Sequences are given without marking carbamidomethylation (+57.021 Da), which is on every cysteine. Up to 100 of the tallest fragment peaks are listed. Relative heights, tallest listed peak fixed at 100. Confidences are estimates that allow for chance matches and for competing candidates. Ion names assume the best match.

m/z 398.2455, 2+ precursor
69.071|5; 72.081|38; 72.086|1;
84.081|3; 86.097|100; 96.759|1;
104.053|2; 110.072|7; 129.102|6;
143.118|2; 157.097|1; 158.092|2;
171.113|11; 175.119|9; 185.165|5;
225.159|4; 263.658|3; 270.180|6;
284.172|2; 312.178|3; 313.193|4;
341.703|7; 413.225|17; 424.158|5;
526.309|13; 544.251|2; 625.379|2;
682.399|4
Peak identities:
- y(1)+, 175.119
- y(2)+, 312.178
- y(3)+, 413.225
- y(4)+, 526.309
- y(4)++, 263.658
- y(5)+, 625.379
- y(5)++, 313.193
- y(6)+, 682.399
- y(6)++, 341.703
- b(2)+, 171.113
- b(3)+, 270.180
- y(1)-NH3+, 158.092
- a(2)+, 143.118
- internal-GV-CO, 129.102
- internal-GV, 157.097
- imm. V, 72.081
- imm. L/I, 86.097
- imm. H, 110.072
Peptide matches: {"IGVITHR": "99%"}
Modifications: none
Theoretical neutral mass: 794.4763 Da
Bonds covered: 6 of 6
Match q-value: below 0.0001
From protein: 40S ribosomal protein S4 (TRIADDRAFT_37748, B3RYD1)
Measured neutral mass: 794.476 Da

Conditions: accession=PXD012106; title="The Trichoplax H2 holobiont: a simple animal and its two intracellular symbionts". The sample material stems from Trichoplax sp. H2. Sample details: material: whole animals. Cleavage enzyme: trypsin. Recorded with HCD fragmentation (instrument: Q Exactive).